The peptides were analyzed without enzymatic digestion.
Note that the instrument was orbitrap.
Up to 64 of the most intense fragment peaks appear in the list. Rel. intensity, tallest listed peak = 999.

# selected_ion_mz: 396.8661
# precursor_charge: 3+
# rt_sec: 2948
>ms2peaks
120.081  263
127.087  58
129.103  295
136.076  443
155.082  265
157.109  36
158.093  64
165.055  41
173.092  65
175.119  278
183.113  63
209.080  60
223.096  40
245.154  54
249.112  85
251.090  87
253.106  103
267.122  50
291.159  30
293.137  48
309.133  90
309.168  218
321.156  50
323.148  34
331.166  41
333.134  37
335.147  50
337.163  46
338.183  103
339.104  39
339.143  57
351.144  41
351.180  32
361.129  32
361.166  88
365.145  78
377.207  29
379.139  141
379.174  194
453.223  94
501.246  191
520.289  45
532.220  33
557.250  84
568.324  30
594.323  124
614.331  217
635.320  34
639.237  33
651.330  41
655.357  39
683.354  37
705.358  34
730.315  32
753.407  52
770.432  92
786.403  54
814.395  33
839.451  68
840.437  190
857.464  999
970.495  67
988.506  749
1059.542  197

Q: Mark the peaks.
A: 175.119 (y(1)), 338.183 (y(2)), 501.246 (y(3)), 614.331 (y(4)), 770.432 (y(5)), 857.464 (y(6)), 988.506 (y(7)), 1059.542 (y(8)), 157.109 (y(1)-H2O), 158.093 (y(1)-NH3), 321.156 (y(2)-NH3), 753.407 (y(5)-NH3), 377.207 (y(5)-NH3++), 839.451 (y(6)-H2O), 840.437 (y(6)-NH3), 970.495 (y(7)-H2O), 557.250 (b(5)-H2O), 173.092 (a(2)), 520.289 (SRIY internal), 136.076 (Imm-Y)

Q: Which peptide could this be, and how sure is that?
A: EAMSRIYYR (prob. 99%)

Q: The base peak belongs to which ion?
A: m/z 857.464 represents y(6), namely the last 6 residues (SRIYYR), charge 1+.

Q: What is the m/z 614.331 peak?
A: The peak at m/z 614.331 is assigned to y(4), which represents the last 4 residues (IYYR), charge 1+.

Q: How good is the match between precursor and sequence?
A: The computed m/z is 396.8659; the error is therefore +0.6 ppm.

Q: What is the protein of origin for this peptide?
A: Ras-related protein Rab-24 (RAB24, Q969Q5), residues 71 to 79.